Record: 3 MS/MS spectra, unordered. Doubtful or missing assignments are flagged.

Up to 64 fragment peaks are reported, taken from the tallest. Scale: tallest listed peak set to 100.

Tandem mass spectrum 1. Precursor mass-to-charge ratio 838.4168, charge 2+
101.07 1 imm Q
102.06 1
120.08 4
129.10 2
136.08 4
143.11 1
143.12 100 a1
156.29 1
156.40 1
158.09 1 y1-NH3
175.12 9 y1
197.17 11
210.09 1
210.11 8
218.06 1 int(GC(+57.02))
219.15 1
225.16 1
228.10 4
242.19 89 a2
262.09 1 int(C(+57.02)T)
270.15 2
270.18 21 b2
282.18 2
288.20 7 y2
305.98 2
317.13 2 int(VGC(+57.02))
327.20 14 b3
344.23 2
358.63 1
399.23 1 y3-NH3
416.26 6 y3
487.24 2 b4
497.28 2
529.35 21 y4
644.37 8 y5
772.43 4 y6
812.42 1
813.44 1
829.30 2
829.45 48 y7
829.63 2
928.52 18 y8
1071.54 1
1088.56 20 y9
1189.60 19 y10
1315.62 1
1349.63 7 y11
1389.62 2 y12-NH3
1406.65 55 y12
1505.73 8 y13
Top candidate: (+57.02)-LVGC(+57.02)TC(+57.02)VGQDLQLR [strong]
Modified residues: carbamidomethylation on the N-terminus, carbamidomethylation on C4 and carbamidomethylation on C6; Formula: C68H118N22O23S2; Calculated monoisotopic mass: 1674.8182 Da; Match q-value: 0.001; Stretches of unproven order: none

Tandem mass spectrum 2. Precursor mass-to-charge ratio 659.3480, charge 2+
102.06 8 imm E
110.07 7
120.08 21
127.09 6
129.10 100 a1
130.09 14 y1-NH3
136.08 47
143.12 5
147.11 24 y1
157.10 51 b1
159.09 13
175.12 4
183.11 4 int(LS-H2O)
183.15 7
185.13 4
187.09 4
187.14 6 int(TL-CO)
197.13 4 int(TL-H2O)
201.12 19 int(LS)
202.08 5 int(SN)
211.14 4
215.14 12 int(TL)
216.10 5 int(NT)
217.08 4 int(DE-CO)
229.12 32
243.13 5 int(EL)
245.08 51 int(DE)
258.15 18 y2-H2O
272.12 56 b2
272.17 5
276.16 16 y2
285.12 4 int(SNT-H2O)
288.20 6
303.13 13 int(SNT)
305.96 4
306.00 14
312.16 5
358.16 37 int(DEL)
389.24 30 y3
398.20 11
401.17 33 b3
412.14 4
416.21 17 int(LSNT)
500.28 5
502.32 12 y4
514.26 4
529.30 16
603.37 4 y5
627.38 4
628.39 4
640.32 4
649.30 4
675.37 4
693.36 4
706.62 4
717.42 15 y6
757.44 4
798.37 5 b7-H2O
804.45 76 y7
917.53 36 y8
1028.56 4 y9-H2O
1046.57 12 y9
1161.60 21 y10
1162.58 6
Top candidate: (+43.01)-LDELSNTLIEK [strong]
Modified residues: carbamylation on the N-terminus; Formula: C56H96N14O22; Calculated monoisotopic mass: 1316.6824 Da; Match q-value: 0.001; Stretches of unproven order: none

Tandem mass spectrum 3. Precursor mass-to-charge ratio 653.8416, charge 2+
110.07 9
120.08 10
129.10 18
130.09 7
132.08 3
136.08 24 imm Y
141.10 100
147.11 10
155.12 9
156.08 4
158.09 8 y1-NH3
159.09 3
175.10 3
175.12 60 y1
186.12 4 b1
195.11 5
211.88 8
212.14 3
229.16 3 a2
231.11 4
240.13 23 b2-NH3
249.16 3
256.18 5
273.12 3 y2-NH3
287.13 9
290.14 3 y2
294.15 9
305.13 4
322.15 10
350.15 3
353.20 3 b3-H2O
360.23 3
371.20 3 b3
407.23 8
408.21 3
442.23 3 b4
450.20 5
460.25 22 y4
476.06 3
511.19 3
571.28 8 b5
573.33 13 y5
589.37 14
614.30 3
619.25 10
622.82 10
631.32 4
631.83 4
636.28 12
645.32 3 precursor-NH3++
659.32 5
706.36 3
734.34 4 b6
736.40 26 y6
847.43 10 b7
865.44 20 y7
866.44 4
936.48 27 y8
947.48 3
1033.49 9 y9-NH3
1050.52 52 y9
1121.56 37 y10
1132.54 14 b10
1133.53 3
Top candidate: (+57.02)-KANAEYIGLDR [weak] / K(+57.02)ANAEYIGLDR [weak]
The doubt is over which residue is modified.

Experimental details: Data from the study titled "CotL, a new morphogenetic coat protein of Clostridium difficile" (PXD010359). Species sampled: Clostridioides difficile 630. Sample conditions: strain: 630; material: spores; extract: total spore proteins, urea 8 M. enzyme=trypsin. Fragmentation by HCD; spectra measured on Q Exactive HF.